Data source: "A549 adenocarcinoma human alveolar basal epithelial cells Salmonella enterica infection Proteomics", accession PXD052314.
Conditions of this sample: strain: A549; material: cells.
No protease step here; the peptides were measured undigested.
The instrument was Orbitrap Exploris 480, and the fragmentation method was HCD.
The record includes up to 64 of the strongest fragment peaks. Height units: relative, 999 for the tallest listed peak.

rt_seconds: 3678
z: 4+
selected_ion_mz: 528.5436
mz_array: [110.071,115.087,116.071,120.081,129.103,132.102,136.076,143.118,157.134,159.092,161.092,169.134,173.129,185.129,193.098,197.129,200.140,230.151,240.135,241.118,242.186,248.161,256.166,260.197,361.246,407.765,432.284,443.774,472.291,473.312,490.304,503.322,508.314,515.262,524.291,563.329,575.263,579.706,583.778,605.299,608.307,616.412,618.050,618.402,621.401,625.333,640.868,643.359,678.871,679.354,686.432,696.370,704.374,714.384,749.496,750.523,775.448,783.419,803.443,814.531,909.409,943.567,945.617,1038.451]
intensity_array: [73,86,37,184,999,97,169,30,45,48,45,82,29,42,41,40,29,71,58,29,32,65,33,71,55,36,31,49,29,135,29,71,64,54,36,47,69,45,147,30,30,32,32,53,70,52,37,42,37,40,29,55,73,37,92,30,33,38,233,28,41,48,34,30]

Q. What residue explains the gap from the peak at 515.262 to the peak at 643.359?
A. With a residue mass of 128.095, lysine (K) matches the gap of 128.097.

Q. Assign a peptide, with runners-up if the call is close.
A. KEWAKSTGYDPVKLFTKL - 0.99

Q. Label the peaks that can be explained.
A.
120.081	immonium F
136.076	immonium Y
583.778	b10 2+
473.312	y8 2+
132.102	y1
749.496	y6
230.151	a2
260.197	y2
621.401	y5
575.263	b10-NH3 2+
508.314	y4
240.135	b2-H2O
361.246	y3
515.262	b4
159.092	immonium W
643.359	b5
640.868	y11 2+
524.291	precursor-NH3 4+
945.617	y8
242.186	y2-H2O
490.304	y4-H2O
241.118	b2-NH3

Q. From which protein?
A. SUMO-activating enzyme subunit 2 (UBA2, Q9UBT2, Homo sapiens), residues 241 to 258.